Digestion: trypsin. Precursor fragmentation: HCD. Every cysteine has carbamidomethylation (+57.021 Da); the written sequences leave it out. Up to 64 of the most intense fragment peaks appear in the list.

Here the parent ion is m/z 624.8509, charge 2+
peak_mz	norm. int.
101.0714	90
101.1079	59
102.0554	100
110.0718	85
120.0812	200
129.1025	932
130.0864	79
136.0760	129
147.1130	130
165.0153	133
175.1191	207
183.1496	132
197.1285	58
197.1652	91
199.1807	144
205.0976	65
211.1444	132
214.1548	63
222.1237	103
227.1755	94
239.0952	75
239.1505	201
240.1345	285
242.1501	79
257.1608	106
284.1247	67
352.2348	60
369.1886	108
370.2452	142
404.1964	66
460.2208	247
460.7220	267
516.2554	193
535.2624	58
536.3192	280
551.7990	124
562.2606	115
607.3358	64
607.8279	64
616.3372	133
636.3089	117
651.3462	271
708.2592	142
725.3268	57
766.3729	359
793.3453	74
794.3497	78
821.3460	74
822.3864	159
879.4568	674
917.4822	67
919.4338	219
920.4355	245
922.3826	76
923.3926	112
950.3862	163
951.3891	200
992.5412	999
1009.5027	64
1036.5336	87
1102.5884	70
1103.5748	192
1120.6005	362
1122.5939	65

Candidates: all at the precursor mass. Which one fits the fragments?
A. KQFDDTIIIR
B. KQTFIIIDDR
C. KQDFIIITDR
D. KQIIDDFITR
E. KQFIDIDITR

Option D. Matched ions (b and y): 4 for A, 4 for B, 4 for C, 9 for D and 4 for E.

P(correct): 99%
Interpreted peaks:
mz,ion
175.1191,y_1
536.3192,y_4
651.3462,y_5
766.3729,y_6
879.4568,y_7
992.5412,y_8
1120.6005,y_9
257.1608,b_2
370.2452,b_3
1102.5884,y_9-H2O
1103.5748,y_9-NH3
551.7990,y_9-H2O++
239.1505,b_2-H2O
240.1345,b_2-NH3
352.2348,b_3-H2O
101.1079,a_1
616.3372,parent-NH3++
199.1807,II-CO internal
214.1548,QI-CO internal
227.1755,II internal
242.1501,QI internal
101.0714,imm(Q)
120.0812,imm(F)